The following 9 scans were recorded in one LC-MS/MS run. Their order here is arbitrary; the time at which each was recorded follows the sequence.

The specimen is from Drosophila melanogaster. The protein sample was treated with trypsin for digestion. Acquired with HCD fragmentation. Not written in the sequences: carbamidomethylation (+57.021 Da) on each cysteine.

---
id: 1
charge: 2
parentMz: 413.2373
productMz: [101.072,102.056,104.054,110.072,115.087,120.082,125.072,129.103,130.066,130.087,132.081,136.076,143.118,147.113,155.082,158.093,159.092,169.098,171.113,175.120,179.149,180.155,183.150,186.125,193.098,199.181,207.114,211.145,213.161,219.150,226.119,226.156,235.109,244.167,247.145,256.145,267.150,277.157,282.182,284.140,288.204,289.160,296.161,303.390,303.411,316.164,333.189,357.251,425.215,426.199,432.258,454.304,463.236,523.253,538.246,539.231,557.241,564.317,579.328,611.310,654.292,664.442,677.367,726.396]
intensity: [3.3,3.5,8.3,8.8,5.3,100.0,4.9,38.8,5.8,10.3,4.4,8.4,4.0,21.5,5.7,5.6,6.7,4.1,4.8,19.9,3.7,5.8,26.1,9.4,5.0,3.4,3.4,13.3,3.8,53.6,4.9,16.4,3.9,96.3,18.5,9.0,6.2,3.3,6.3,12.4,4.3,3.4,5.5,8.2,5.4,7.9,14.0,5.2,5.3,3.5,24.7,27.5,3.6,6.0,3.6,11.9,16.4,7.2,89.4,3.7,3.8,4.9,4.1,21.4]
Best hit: VFFVSAR - 98%
Marked peaks:
ion	m/z
immonium F	120.082
y1-NH3	158.093
y1	175.120
a2	219.150
b2	247.145
y3-NH3	316.164
y3	333.189
y4	432.258
y5	579.328
y6	726.396
Recorded at 85.1 min

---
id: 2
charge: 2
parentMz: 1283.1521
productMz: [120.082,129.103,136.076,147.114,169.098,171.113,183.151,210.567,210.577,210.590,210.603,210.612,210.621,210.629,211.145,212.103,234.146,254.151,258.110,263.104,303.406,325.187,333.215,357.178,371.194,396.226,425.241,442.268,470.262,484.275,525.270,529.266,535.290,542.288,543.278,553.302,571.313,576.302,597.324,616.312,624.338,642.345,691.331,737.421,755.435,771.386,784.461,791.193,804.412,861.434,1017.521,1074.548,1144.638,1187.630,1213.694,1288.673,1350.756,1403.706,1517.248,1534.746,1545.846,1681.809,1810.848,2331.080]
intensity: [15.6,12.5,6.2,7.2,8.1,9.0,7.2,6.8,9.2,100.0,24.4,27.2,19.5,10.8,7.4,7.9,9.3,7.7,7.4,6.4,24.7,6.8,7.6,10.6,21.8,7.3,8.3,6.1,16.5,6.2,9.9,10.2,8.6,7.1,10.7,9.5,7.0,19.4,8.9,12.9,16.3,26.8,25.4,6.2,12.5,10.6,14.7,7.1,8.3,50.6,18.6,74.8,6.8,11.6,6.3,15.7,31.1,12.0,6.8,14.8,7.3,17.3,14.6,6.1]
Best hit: LGAEVTAIEFMDTIGGVGIDNEVSK - 99%
Marked peaks:
ion	m/z
immonium F	120.082
y1-H2O	129.103
y1	147.114
b2	171.113
y2	234.146
internal-GAE	258.110
y3	333.215
internal-GAEV	357.178
b4	371.194
a5	442.268
b5	470.262
b6-H2O	553.302
b6	571.313
y5	576.302
b7-H2O	624.338
b7	642.345
y6	691.331
b8-H2O	737.421
b8	755.435
y7	804.412
y8	861.434
y10	1017.521
y11	1074.548
y12	1187.630
y13	1288.673
y14	1403.706
y15	1534.746
y16	1681.809
y17	1810.848
Recorded at 142.3 min

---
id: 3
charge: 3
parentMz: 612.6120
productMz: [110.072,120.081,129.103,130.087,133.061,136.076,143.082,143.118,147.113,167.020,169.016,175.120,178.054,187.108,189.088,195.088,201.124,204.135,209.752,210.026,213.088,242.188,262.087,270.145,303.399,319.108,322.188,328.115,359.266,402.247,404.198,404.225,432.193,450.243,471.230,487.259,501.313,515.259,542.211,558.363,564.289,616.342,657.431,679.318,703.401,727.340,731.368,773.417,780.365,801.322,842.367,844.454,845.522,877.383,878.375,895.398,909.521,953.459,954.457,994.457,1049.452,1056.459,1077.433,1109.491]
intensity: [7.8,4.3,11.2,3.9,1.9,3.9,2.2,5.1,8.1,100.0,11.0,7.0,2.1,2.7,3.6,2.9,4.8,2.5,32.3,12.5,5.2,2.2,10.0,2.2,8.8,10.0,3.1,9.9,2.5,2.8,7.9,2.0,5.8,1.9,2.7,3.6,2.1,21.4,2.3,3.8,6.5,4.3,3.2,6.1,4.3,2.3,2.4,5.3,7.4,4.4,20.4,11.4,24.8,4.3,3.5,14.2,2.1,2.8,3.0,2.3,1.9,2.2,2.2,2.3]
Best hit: RETQPDDVDTDNQFR - 99%
Marked peaks:
ion	m/z
immonium F	120.081
y1	175.120
y2	322.188
internal-PDD	328.115
y3	450.243
b4	515.259
internal-PDDVD	542.211
y4	564.289
y5	679.318
b6	727.340
y6	780.365
b7	842.367
y7-H2O	877.383
y7-NH3	878.375
y7	895.398
y8	994.457
b9	1056.459
y9	1109.491
Recorded at 61.7 min

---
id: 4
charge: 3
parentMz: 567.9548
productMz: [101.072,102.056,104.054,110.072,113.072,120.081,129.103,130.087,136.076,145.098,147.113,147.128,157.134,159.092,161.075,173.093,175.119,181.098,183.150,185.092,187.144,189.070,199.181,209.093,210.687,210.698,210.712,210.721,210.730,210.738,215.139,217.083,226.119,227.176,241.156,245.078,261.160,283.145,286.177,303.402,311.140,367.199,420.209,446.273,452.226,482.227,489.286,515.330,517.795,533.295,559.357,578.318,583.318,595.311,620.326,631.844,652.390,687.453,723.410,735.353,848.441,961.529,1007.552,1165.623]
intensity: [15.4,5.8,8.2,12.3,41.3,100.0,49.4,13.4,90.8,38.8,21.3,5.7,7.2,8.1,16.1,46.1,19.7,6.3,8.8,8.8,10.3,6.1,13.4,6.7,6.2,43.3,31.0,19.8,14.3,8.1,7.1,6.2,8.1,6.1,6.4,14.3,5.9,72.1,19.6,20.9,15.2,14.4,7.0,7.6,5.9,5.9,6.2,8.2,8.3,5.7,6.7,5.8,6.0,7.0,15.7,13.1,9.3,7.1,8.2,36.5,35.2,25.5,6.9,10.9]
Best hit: FYEPSAGNIKLDGYK - 99%
Marked peaks:
ion	m/z
immonium E	102.056
immonium F	120.081
y1-H2O	129.103
y1-NH3	130.087
immonium Y	136.076
y1	147.113
a2	283.145
b2	311.140
y3	367.199
y4	482.227
y11²⁺	583.318
y5	595.311
y12²⁺	631.844
y6	723.410
y9	1007.552
y11	1165.623
Recorded at 93.5 min

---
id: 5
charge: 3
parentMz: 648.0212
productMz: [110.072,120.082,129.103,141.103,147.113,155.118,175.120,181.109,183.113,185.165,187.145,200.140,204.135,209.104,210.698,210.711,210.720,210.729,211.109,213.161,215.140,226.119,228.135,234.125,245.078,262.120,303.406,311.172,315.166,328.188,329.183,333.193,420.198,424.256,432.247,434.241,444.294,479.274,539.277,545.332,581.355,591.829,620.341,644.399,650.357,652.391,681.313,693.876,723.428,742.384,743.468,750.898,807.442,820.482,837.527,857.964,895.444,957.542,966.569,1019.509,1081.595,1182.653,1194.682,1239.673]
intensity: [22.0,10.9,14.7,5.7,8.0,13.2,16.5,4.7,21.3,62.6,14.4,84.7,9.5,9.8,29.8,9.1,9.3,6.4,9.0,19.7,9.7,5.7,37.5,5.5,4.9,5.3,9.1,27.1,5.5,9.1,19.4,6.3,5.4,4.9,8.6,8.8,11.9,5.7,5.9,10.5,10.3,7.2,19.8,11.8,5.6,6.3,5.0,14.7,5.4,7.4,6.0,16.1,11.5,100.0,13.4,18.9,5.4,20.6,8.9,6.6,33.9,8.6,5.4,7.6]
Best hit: NLTLNFGPQHPAAHGVLR - 99%
Marked peaks:
ion	m/z
immonium H	110.072
immonium F	120.082
y1	175.120
internal-AH-CO	181.109
internal-VL-CO	185.165
internal-LT-CO	187.145
a2	200.140
internal-AH	209.104
b2-NH3	211.109
internal-VL	213.161
internal-LT	215.140
internal-PQ	226.119
b2	228.135
internal-NF-CO	234.125
internal-NF	262.120
b3-H2O	311.172
b3	329.183
internal-GPQH	420.198
b4-H2O	424.256
y4	444.294
y9²⁺	479.274
y5	581.355
y11²⁺	591.829
y12²⁺	620.341
y6	652.391
y13²⁺	693.876
y7	723.428
b7-H2O	742.384
y14²⁺	750.898
y15²⁺	807.442
y8	820.482
y16²⁺	857.964
y9	957.542
y11	1182.653
y12	1239.673
Recorded at 94.0 min

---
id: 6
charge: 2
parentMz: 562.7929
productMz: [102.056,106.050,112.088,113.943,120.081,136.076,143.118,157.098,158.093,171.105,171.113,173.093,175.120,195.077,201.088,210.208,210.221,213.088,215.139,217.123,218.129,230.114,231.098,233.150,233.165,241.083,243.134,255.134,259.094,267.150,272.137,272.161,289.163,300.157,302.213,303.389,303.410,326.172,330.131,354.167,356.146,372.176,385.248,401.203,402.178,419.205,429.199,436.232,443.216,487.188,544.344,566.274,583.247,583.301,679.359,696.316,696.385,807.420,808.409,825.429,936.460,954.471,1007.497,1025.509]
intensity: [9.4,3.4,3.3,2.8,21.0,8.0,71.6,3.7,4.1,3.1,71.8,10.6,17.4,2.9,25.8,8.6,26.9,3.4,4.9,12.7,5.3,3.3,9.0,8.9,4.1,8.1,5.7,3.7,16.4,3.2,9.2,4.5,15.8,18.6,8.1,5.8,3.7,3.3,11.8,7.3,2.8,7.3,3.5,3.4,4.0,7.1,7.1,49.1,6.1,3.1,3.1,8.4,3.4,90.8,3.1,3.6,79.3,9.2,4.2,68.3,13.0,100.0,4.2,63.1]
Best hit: VAEELFFNR - 99%
Marked peaks:
ion	m/z
immonium E	102.056
immonium R-NH3	112.088
immonium F	120.081
a2	143.118
y1-NH3	158.093
b2	171.113
internal-AE-CO	173.093
y1	175.120
internal-AE	201.088
internal-EL-CO	215.139
internal-EE-CO	231.098
internal-EE-H2O	241.083
internal-EL	243.134
internal-EE	259.094
y2-NH3	272.137
a3	272.161
y2	289.163
b3	300.157
internal-AEE	330.131
internal-EEL-H2O	354.167
internal-EEL	372.176
a4	401.203
y3-NH3	419.205
b4	429.199
y3	436.232
internal-AEEL	443.216
y4-NH3	566.274
y4	583.301
y5-NH3	679.359
y5	696.385
y6-H2O	807.420
y6-NH3	808.409
y6	825.429
y7-H2O	936.460
y7	954.471
y8-H2O	1007.497
y8	1025.509
Recorded at 101.5 min

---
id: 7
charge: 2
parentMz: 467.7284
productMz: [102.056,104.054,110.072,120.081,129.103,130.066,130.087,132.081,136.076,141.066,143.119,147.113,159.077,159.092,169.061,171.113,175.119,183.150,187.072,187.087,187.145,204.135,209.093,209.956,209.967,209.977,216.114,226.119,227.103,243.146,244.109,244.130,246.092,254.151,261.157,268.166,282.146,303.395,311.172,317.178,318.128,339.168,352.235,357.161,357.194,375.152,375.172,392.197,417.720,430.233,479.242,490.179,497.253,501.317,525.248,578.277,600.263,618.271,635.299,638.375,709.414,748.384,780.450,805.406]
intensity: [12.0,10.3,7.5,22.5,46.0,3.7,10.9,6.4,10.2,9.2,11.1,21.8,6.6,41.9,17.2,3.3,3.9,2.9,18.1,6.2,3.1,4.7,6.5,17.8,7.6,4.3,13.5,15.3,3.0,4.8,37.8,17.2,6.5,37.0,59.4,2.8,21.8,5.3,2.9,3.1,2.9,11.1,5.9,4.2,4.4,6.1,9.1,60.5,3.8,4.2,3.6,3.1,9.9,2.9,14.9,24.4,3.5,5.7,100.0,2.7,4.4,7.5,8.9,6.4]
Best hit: EGIGWMNK - 99%
Marked peaks:
ion	m/z
a1	102.056
immonium M	104.054
y1-H2O	129.103
y1-NH3	130.087
internal-GI-CO	143.119
y1	147.113
a2	159.077
immonium W	159.092
b2-H2O	169.061
internal-GI	171.113
b2	187.072
internal-GW-CO	216.114
y2-H2O	243.146
internal-GW	244.109
y2-NH3	244.130
internal-MN	246.092
y2	261.157
b3-H2O	282.146
internal-WM	318.128
b4-H2O	339.168
internal-IGW	357.194
internal-GWM	375.152
y3-NH3	375.172
y3	392.197
b5-H2O	525.248
y4	578.277
y5-NH3	618.271
y5	635.299
y6	748.384
y7	805.406
Recorded at 82.6 min

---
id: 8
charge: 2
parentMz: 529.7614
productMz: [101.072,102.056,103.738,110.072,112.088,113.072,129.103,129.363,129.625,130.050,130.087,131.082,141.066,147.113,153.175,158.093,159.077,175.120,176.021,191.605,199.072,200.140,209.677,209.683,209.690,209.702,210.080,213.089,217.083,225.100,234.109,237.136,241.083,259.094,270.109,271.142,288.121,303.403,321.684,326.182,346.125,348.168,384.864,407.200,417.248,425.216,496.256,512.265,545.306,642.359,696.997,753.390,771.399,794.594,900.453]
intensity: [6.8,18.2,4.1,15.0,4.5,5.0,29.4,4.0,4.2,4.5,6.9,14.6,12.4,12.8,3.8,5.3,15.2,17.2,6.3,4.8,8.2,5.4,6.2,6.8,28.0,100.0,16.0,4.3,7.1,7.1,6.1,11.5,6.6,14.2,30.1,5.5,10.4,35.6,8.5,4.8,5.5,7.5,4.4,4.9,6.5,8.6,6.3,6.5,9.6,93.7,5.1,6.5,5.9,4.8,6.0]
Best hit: ASEEPGAGAAAK - 99%
Marked peaks:
ion	m/z
immonium E	102.056
y1-H2O	129.103
y1-NH3	130.087
a2	131.082
b2-H2O	141.066
y1	147.113
b2	159.077
y2-H2O	200.140
b3-H2O	270.109
internal-AGAA	271.142
b3	288.121
y8²⁺	321.684
internal-SEE	346.125
y5	417.248
internal-PGAGAA	425.216
y7	545.306
y8	642.359
y9-H2O	753.390
y9	771.399
y10	900.453
Recorded at 38.7 min

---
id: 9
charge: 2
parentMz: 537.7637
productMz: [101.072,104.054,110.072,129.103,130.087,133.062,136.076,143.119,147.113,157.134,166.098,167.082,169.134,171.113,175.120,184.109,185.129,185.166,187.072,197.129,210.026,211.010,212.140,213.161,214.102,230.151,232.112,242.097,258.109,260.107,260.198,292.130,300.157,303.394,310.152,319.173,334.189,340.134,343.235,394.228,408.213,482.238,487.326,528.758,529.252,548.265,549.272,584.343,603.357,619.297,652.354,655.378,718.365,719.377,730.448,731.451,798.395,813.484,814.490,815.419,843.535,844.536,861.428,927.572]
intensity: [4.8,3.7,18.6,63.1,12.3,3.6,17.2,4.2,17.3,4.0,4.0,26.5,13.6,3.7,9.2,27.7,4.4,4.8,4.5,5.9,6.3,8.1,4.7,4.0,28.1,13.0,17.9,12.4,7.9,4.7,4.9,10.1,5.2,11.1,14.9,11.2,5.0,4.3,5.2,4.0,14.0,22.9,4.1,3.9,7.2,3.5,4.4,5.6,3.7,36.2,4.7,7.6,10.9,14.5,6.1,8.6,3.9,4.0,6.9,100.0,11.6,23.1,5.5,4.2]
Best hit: QMPVHYGSR - 99%
Marked peaks:
ion	m/z
a1	101.072
immonium M	104.054
immonium H	110.072
immonium Y	136.076
internal-PV-CO	169.134
y1	175.120
internal-PV	197.129
a2	232.112
b2-H2O	242.097
b2	260.107
y5²⁺	310.152
y3	319.173
internal-PVH	334.189
b3-NH3	340.134
y7²⁺	408.213
y4	482.238
parent-H2O²⁺	528.758
parent-NH3²⁺	529.252
y5	619.297
y6	718.365
y7-NH3	798.395
y7	815.419
Another precursor seems to contribute: TKLKDNLIK, charge 2, m/z 536.84; its peaks: y1 147.113, b2 230.151, y2 260.198, b3 343.235, y4 487.326, y6 730.448, b7 813.484, y7 843.535
Recorded at 53.2 min